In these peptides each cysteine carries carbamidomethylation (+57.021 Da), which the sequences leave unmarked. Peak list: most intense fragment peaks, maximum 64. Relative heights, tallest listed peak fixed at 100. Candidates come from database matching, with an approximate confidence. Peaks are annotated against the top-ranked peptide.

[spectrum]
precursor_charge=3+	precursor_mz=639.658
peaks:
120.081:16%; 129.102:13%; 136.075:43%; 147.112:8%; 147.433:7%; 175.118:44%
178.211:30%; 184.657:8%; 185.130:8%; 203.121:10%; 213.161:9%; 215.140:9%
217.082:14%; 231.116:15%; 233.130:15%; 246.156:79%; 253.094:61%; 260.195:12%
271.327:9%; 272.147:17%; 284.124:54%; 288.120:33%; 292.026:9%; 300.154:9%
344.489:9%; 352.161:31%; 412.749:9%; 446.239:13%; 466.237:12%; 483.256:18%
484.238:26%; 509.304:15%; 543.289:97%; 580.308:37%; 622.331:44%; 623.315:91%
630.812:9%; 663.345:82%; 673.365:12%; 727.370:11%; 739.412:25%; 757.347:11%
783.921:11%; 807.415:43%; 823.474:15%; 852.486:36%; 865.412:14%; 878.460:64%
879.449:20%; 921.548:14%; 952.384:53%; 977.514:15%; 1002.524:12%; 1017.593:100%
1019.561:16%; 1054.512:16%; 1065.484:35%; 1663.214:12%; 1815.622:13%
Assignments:
mz,ion
175.118,y1
246.156,y2
446.239,y4
543.289,y5
272.147,y5++
739.412,y7
852.486,y8
217.082,b2
288.120,b3
952.384,b9
1065.484,b10
622.331,y6-H2O
623.315,y6-NH3
136.075,immonium Y
Plausible peptides:
- SEAIEYSGDLLVPPAEAR - 99%
Modified residues: none | Intensity explained: 40% | Bonds covered: 9 of 17 | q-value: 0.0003 | Precursor neutral mass: 1915.952 Da

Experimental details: The study covers Spodoptera frugiperda and Trichoplusia ni. The sample: strain: High Five; material: cells; extract: tryptic peptides, high pH reversed-phase prefractionated; method: MaxQuant Andromeda peak list, HCD FTMS. Proteolysis: trypsin. These are deconvoluted peaks, so an ion of higher charge, the precursor included, can appear at its 1+ m/z.